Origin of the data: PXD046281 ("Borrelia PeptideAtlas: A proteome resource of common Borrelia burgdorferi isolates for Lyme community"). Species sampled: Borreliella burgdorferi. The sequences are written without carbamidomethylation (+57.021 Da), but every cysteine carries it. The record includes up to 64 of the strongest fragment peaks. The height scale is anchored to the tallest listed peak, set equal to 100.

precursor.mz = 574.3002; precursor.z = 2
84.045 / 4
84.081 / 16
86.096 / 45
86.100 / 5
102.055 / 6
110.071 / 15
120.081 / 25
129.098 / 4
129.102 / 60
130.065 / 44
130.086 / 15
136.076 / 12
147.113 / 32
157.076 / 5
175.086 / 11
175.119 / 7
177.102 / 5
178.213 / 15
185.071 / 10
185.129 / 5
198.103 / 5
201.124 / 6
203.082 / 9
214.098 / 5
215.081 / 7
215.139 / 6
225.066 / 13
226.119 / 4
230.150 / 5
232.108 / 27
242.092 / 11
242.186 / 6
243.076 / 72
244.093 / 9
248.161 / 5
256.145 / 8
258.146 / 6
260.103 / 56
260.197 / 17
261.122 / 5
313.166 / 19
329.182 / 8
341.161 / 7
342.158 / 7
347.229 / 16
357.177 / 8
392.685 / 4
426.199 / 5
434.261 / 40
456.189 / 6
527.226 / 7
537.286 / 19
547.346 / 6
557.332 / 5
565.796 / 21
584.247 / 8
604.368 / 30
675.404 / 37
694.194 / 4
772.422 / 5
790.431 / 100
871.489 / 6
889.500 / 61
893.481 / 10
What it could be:
- [+42.0106]-DLSNEIVSTK (prob. 0.98)
Molecular formula: C48H82N12O20
Calculated monoisotopic mass: 1146.5768 Da
Precursor error: +7.8 ppm
Bond coverage: 5 of 9
Peak labels: 84.045 [imm(E-H2O)], 84.081 [imm(K-NH3)], 86.096 [imm(L/I)], 102.055 [imm(E)], 129.102 [y1-H2O], 130.086 [y1-NH3], 147.113 [y1], 230.150 [y2-H2O], 248.161 [y2], 357.177 [int. NEI], 434.261 [y4], 547.346 [y5], 772.422 [y7-H2O], 790.431 [y7]